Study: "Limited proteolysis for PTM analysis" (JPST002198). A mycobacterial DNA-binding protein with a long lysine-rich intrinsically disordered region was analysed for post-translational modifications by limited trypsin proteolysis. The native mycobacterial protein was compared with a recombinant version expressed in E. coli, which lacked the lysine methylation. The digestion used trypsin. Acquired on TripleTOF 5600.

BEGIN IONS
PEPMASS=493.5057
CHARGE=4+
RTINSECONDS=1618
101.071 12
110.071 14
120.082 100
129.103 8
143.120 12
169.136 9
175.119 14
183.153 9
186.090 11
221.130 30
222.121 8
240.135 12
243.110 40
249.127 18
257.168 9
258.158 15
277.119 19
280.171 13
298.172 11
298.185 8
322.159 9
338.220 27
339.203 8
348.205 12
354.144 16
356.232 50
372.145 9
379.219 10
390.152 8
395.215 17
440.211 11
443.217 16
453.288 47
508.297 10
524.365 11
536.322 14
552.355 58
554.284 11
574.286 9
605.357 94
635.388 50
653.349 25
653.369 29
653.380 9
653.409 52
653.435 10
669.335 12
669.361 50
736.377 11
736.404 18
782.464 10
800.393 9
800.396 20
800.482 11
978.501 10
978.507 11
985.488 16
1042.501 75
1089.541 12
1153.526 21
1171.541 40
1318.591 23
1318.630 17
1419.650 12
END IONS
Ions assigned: 175.119 -> y1, 322.159 -> y2, 669.361 -> y5, 800.393 -> y6, 985.488 -> y8, 1042.501 -> y9, 1171.541 -> y10, 1318.591 -> y11, 440.211 -> y11^3, 1419.650 -> y12, 257.168 -> b2, 356.232 -> b3, 453.288 -> b4, 552.355 -> b5, 653.409 -> b6, 800.482 -> b7, 258.158 -> y2-CH4SO, 605.357 -> y5-CH4SO, 736.404 -> y6-CH4SO, 978.501 -> y9-CH4SO, 1153.526 -> y10-H2O, 240.135 -> b2-NH3, 338.220 -> b3-H2O, 339.203 -> b3-NH3, 635.388 -> b6-H2O, 782.464 -> b7-H2O, 186.090 -> int GQ, 221.130 -> int TF-CO, 243.110 -> int GGQ, 249.127 -> int TF, 277.119 -> int FE, 348.205 -> int PIH, 101.071 -> Imm-Q, 110.071 -> Imm-H, 120.082 -> Imm-F
ID: KQVPVTFEGGQMPIHM(+15.99)R [likely]; or KQVPVTFEGGQM(+15.99)PIHMR [long shot]
Protein's organism: Mycobacterium tuberculosis
Measured neutral mass: 1969.994 Da